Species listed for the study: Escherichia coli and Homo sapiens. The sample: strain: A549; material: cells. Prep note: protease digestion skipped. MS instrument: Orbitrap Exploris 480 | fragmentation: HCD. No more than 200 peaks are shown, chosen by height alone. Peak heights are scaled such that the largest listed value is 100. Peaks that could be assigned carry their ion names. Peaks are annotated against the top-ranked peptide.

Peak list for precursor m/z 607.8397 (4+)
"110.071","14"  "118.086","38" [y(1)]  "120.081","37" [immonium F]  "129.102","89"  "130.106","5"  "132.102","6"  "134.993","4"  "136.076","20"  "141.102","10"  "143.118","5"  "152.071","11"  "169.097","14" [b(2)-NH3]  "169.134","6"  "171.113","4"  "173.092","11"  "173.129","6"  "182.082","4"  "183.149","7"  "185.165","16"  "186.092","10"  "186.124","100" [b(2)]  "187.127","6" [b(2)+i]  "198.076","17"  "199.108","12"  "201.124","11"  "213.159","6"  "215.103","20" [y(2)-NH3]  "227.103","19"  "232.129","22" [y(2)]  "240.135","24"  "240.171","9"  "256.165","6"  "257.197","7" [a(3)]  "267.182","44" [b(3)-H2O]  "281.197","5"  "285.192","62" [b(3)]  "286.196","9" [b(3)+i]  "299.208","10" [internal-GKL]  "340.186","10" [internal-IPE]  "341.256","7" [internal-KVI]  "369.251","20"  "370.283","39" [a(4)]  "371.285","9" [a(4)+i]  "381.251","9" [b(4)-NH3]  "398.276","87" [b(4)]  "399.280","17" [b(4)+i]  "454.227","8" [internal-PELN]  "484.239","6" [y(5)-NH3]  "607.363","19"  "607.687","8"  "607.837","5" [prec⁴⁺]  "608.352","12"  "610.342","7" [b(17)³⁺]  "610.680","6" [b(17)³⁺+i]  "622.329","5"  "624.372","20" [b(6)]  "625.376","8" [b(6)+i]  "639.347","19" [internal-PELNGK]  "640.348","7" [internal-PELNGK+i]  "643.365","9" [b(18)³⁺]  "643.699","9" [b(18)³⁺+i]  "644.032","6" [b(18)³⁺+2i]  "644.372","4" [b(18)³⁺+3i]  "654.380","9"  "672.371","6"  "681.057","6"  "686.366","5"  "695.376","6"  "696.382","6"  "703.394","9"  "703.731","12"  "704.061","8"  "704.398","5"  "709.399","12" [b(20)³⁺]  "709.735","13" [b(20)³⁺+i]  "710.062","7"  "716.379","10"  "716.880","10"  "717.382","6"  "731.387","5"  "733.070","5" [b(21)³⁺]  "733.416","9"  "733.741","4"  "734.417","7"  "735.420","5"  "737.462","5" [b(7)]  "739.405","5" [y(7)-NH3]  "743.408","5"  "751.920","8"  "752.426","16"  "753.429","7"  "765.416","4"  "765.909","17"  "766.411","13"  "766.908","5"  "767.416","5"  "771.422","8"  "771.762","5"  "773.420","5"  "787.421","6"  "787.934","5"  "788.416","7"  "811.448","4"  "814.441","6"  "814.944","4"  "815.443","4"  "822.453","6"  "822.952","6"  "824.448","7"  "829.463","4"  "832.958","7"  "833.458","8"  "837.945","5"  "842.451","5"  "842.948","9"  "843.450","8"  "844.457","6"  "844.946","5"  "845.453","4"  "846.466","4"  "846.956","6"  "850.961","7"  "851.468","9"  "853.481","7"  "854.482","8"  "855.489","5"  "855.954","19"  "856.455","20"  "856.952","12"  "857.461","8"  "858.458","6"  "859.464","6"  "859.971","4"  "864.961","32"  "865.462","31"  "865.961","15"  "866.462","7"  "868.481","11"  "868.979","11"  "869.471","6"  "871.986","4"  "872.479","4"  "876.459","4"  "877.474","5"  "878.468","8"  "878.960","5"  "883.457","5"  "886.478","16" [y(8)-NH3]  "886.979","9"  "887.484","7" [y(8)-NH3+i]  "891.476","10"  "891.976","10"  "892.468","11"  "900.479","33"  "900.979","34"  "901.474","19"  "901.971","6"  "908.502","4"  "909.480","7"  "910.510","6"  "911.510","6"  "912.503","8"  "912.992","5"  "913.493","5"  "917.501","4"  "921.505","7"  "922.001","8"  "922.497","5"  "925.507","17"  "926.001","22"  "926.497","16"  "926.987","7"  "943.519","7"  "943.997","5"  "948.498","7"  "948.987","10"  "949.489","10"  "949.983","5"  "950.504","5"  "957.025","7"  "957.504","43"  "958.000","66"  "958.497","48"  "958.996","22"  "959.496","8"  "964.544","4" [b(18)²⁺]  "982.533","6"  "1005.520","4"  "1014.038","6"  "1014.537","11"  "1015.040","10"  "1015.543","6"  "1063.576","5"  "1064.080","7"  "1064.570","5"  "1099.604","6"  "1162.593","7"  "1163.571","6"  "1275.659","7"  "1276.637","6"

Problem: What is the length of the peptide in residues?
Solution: The peptide is 23 residues long.

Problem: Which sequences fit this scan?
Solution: GKVIPELNGKLTGM(ox)AFRVPTANV, probability 99%

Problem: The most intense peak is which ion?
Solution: Identity of m/z 186.124: b(2) - the first 2 residues (GK), charge 1+.

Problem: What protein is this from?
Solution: Glyceraldehyde-3-phosphate dehydrogenase (GAPDH, P04406, Homo sapiens), residues 218 to 240.

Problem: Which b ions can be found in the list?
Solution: b2, b3, b4, b6, b7, b17, b18, b20 and b21.

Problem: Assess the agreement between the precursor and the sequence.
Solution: We calculate m/z 607.8400, so the error is -0.5 ppm.